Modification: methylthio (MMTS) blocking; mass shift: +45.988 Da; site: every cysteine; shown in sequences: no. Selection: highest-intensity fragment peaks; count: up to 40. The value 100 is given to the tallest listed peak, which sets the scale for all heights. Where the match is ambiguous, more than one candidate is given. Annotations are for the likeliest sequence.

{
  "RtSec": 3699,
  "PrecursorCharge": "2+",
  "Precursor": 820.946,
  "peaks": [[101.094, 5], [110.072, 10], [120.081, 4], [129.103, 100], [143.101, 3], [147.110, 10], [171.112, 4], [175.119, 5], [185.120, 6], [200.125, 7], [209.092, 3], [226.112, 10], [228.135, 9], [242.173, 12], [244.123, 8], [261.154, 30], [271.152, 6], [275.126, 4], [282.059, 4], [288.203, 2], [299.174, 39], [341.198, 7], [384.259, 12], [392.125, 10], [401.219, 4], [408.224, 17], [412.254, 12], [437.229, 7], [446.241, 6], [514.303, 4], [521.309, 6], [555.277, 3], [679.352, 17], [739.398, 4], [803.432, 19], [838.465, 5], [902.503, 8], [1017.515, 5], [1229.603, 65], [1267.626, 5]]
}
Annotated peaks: 147.110 y1, 261.154 y2, 803.432 y8, 902.503 y9, 1017.515 y10, 1229.603 y12, 679.352 y13^2, 171.112 b2, 739.398 b7, 838.465 b8, 129.103 y1-H2O
Hits:
1. LGIKPDDVGPSSTLNK (near certain, 99%)
Chemical formula: C71H121N19O25
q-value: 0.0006
Protein: WW domain-binding protein 4 (WBP4, Q5F457)
Species: Gallus gallus
Neutral mass: 1639.877 Da
Residues the ladder does not order: L1-G2, P5-D6, G9-L14

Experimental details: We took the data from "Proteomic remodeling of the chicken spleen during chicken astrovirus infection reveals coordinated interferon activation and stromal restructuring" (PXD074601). Derived from Gallus gallus. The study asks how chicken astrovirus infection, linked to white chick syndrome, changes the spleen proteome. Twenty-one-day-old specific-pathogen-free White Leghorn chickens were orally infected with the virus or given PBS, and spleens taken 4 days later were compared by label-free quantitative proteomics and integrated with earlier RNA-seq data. Conditions of this sample: strain: specific-pathogen-free White Leghorn; material: spleen; time: 4 days post-infection. Cleavage enzyme: trypsin. MS used: Q Exactive.